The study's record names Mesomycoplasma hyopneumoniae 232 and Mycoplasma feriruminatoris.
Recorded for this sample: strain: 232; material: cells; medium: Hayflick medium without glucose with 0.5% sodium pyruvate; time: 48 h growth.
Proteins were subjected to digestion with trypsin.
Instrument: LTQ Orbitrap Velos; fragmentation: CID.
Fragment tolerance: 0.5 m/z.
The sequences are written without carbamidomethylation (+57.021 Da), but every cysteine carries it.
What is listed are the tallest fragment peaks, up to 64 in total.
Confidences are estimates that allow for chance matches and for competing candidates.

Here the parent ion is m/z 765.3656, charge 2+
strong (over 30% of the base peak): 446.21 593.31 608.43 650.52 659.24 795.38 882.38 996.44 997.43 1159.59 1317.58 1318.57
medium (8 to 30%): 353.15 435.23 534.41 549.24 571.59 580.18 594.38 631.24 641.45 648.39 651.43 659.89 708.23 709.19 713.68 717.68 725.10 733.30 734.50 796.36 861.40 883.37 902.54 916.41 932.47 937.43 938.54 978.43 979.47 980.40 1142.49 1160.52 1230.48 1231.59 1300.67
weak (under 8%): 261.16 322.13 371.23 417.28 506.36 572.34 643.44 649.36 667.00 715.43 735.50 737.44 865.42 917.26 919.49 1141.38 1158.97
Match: LVSAYNSSDFGQNK
Estimated confidence: 99%
Elemental formula: C66H100N18O24; Calculated monoisotopic mass: 1528.7158 Da; Error: +0.6 ppm; Matched intensity: 67%; Protein match: Lipoprotein B (mhp390, Q600R4); Organism: Mesomycoplasma hyopneumoniae; Measured neutral mass: 1528.717 Da; Residues whose order the peaks leave open: L1-V2, G11-Q12, N13-K14
Fragment annotation: y9 at 996.44; y8 at 882.38; y12 at 1317.58; y10 at 1159.59; y5 at 593.31; y7 at 795.38; y12 iso1 at 1318.57; y9 iso1 at 997.43; y12^2+ at 659.24; y4 at 446.21; y6 at 708.23; y8 iso1 at 883.37; y10 iso1 at 1160.52; y7 iso1 at 796.36; y11 at 1230.48; y9-NH3 at 979.47; y10^2+ at 580.18; y9-H2O at 978.43; y10-NH3 at 1142.49; b5 at 534.41; b9 at 937.43; b6-NH3 at 631.24; b6 at 648.39; y5 iso1 at 594.38; b4-H2O at 353.15; y9-NH3 iso1 at 980.40; y11 iso1 at 1231.59; y2 at 261.16; y8-NH3 at 865.42; b9-H2O at 919.49; a5 at 506.36